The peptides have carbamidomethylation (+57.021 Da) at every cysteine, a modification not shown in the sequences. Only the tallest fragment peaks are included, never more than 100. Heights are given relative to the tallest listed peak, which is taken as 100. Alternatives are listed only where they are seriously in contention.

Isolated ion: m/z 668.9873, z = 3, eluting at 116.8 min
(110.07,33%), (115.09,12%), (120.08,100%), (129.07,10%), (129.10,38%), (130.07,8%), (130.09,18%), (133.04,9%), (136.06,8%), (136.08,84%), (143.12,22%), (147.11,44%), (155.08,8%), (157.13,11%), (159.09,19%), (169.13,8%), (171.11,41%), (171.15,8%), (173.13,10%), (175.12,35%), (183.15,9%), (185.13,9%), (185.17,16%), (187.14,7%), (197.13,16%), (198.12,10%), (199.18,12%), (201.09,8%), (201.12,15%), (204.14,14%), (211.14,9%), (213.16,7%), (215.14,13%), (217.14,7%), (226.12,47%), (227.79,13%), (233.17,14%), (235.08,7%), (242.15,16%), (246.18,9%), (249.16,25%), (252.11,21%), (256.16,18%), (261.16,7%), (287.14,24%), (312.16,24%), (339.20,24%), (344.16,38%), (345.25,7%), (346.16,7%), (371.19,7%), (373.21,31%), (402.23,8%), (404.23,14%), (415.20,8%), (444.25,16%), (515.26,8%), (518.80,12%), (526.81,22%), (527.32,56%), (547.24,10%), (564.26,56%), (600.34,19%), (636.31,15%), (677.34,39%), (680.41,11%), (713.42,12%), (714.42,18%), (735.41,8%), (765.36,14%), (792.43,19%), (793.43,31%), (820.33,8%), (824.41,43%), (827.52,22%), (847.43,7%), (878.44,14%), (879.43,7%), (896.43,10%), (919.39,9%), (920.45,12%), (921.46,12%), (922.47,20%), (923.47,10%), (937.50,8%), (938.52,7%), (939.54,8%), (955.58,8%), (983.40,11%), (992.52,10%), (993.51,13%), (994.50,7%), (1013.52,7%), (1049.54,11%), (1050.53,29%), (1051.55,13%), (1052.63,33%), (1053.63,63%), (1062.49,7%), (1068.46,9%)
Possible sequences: {"YIGFETANGDIFICTQR": "high, 99%"}
Molecular formula: C89H133N23O28S
Calculated mass: 2003.9411 Da
Mass error: -0.5 ppm
Bond coverage: 7 of 16
Source protein: Leucine--tRNA ligase, cytoplasmic (Lars1, Q8BMJ2)
Organism: Mus musculus
Residues the ladder does not order: I2-D10, T15-Q16
Peak assignments: 120.08 = F immonium | 133.04 = C(cam) immonium | 136.08 = Y immonium | 175.12 = y1+ | 249.16 = a2+ | 404.23 = y3+ | 564.26 = y4+ | 677.34 = y5+ | 824.41 = y6+ | 920.45 = y7-NH3+ | 921.46 = y16++ | 937.50 = y7+ | 1068.46 = b10+
Probable second peptide in the scan: GLIPQLIGVAPEK, 2+, precursor 667.91. Ions: 147.11 = y1+ | 171.11 = b2+ | 373.21 = y3+ | 444.25 = y4+ | 600.34 = y6+ | 713.42 = y7+

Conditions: The sample was obtained from Mus musculus. The proteins had been digested by trypsin. Spectra from Orbitrap Exploris 480, fragmentation method HCD.